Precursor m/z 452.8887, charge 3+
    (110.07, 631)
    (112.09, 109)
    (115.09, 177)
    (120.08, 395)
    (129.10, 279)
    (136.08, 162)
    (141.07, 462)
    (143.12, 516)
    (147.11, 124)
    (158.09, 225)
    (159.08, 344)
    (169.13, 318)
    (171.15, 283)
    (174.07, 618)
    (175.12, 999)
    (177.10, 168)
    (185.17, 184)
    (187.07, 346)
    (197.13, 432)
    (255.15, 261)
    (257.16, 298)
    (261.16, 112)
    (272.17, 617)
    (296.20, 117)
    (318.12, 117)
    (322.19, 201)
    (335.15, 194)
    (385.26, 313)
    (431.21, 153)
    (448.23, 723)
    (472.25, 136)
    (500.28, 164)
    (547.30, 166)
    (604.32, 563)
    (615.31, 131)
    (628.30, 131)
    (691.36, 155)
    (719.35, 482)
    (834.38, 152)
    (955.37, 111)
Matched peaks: y1 (175.12) | y2 (272.17) | y3 (385.26) | y4 (500.28) | y5 (615.31) | b6 (628.30) | y1-NH3 (158.09) | y2-NH3 (255.15) | b9-NH3 (955.37) | a2 (143.12) | imm R-NH3 (112.09)
Peptide: GIRDEGNDDLPR, 99%
Molecular formula: C54H89N19O22
Monoisotopic mass: 1355.6430 Da
Precursor neutral mass: 1355.644 Da
Specificity: one end was not made by the enzyme
Residues the ladder does not order: G1-G6

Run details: Organisms in this study: Spodoptera frugiperda and Trichoplusia ni. The sample: strain: Sf21; material: cells; extract: tryptic peptides, high pH reversed-phase prefractionated; method: MaxQuant Andromeda peak list, HCD FTMS. Digest: trypsin. Where isotope peaks gave a fragment's charge, it was converted to its singly charged m/z.